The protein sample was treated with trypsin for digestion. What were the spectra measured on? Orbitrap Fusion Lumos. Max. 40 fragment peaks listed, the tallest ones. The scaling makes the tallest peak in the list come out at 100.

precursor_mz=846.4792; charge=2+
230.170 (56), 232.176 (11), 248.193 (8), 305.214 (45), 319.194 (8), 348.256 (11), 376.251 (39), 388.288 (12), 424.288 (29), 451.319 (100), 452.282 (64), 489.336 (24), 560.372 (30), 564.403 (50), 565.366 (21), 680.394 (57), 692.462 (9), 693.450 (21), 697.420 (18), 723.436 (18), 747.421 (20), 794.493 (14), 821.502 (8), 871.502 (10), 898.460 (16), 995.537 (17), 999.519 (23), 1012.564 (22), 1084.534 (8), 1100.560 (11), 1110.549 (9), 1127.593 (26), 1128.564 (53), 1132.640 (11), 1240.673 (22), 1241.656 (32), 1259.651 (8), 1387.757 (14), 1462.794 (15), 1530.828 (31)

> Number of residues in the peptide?
Residues: 8.

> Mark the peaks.
451.319 (y1), 564.403 (y2), 693.450 (y3), 794.493 (y4), 1012.564 (y5), 1127.593 (y6), 1240.673 (y7), 452.282 (b1), 565.366 (b2), 680.394 (b3), 898.460 (b4), 999.519 (b5), 995.537 (y5-NH3), 1110.549 (b6-H2O), 424.288 (a1), 305.214 (tag ion)

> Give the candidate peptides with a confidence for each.
[TMTpro]-FLDW[Dioxidation]TELK[TMTpro]
Match confidence: 0.90
Could also be: none